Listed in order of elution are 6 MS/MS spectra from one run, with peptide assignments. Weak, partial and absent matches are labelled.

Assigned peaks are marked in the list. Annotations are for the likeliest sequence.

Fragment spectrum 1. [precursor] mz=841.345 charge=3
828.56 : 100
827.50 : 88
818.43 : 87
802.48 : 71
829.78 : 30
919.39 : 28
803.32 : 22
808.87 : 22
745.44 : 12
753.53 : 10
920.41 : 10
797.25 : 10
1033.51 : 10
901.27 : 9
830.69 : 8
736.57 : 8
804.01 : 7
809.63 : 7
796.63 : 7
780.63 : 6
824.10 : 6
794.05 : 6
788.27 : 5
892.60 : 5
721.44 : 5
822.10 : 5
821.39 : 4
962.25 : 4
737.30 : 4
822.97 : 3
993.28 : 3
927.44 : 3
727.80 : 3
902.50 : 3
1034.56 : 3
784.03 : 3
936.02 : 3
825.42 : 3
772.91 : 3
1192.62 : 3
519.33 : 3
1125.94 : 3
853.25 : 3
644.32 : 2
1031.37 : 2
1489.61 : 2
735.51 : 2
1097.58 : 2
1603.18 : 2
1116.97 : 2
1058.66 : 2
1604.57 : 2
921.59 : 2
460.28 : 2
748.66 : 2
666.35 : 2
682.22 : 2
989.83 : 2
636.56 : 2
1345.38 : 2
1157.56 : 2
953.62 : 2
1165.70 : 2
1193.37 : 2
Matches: no confident match
Measured neutral mass: 2521.013 Da

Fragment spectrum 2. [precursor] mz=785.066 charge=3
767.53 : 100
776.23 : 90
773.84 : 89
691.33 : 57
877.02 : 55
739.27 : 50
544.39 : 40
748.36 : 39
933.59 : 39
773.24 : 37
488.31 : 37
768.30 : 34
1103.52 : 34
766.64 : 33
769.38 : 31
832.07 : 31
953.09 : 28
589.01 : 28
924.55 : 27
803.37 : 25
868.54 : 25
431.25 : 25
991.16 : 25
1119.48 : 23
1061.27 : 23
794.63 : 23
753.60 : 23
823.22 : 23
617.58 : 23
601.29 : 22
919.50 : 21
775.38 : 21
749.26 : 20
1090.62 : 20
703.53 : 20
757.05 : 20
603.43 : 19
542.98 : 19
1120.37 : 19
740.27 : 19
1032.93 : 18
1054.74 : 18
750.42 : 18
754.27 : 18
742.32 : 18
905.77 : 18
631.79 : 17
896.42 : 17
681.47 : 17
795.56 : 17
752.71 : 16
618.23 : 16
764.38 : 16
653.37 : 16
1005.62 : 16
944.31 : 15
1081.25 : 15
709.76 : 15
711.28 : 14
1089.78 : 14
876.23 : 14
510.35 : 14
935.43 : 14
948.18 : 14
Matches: no reliable match
Measured neutral mass: 2352.176 Da

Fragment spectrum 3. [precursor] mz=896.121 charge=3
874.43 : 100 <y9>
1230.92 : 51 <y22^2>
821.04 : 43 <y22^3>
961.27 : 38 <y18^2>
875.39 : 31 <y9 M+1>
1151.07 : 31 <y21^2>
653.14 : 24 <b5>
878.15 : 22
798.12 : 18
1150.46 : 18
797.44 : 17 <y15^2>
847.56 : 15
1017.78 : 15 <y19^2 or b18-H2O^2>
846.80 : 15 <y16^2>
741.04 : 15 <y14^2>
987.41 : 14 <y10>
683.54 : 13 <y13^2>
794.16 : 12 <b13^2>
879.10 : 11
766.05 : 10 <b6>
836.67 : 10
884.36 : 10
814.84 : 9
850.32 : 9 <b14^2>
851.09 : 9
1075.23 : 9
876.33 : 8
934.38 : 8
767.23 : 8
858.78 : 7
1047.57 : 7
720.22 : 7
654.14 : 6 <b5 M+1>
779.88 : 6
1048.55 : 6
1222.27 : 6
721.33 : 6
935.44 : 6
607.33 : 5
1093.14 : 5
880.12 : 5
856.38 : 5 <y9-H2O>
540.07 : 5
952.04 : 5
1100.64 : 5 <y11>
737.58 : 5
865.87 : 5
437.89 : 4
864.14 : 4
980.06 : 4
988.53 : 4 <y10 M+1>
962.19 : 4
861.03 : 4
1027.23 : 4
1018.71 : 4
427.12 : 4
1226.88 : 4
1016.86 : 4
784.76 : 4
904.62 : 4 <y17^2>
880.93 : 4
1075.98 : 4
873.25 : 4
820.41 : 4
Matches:
* LIC(+57.02)C(+47.98)DILDVLDKHLIPAANTGESK, 90%
Calculated monoisotopic mass: 2685.3354 Da; Bonds covered: 12 of 23; From protein: 14-3-3 protein epsilon (YWHAE, P62258); Measured neutral mass: 2685.341 Da

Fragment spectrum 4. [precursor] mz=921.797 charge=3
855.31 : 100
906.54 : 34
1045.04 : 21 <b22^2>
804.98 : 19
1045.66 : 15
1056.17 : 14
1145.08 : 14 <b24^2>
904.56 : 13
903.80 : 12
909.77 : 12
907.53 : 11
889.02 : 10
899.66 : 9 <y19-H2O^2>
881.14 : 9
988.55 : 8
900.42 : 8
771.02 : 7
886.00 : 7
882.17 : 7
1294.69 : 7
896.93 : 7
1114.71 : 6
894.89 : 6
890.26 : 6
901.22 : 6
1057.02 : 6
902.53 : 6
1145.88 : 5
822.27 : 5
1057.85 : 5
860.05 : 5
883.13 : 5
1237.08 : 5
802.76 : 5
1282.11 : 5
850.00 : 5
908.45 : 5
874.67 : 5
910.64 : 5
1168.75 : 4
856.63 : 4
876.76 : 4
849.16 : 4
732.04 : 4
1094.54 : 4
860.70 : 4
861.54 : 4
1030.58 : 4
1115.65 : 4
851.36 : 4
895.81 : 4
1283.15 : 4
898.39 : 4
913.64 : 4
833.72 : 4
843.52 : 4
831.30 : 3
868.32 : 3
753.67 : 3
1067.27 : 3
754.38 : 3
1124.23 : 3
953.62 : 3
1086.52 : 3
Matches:
* GVTSSQEGTTVVSSGITGIPETSISGPSK, 55%
Measured neutral mass: 2762.369 Da

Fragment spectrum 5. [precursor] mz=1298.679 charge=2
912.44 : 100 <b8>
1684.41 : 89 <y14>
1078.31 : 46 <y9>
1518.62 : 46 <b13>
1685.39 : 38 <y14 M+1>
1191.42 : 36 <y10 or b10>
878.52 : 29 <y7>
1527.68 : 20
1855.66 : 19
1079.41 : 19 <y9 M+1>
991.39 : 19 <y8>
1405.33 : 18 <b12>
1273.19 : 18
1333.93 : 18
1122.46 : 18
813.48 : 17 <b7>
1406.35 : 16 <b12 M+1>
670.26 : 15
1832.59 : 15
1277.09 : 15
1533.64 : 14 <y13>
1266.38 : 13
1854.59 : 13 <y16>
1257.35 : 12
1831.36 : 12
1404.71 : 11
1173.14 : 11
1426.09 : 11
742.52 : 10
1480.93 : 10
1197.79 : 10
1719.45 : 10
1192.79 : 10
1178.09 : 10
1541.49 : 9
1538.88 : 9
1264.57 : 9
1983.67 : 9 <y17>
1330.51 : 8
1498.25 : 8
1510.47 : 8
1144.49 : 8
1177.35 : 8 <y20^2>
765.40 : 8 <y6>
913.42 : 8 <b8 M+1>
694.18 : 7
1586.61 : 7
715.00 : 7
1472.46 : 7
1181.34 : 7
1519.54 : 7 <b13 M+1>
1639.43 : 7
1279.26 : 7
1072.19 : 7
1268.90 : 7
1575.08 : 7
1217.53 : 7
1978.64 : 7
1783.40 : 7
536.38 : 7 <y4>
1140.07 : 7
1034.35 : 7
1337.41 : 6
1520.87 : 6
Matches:
* IEKELEAVC(+47.98)QDVLSLLDNYLIK, 90%
Calculated monoisotopic mass: 2595.3353 Da; Bonds covered: 12 of 21; From protein: 14-3-3 protein gamma (YWHAG, P61981); Measured neutral mass: 2595.343 Da

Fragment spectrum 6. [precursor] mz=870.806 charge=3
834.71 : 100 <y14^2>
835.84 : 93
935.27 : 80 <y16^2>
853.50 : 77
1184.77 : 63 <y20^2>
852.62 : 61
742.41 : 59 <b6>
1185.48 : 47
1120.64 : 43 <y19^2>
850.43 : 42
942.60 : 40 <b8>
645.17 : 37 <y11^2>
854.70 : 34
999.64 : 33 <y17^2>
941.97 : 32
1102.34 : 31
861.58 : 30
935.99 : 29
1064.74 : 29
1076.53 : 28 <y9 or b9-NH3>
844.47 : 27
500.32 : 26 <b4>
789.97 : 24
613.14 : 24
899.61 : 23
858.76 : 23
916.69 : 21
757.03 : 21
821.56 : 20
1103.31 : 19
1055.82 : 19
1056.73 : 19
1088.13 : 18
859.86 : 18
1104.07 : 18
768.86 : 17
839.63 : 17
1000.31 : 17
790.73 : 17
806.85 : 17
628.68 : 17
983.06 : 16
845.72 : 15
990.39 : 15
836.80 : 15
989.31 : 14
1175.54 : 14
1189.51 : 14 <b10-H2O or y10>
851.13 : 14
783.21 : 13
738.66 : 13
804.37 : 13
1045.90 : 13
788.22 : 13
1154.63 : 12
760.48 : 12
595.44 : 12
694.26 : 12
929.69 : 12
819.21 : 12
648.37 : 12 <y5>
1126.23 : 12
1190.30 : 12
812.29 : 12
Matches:
* IEKELETVC(+47.98)NDVLSLLDKFLIK, 85%
Calculated monoisotopic mass: 2609.3874 Da; Bonds covered: 8 of 21; From protein: 14-3-3 protein eta (YWHAH, Q04917); Measured neutral mass: 2609.396 Da

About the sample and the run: The biological source of the sample is Homo sapiens. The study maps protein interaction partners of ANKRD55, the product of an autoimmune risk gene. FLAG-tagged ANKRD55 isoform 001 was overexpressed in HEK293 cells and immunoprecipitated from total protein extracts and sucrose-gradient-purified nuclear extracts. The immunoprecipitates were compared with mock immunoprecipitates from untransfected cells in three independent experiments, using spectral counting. Sample details: strain: HEK293; material: cells; genotype: overexpression of FLAG-ANKRD55 isoform 001; extract: total protein extract, FLAG immunoprecipitate; method: nanoLC-MS/MS, LTQ Orbitrap XL, DDA CID. The proteins underwent trypsin digestion. Peptide fragmentation: CID. Low-resolution MS/MS; allow 0.5 m/z on fragment masses.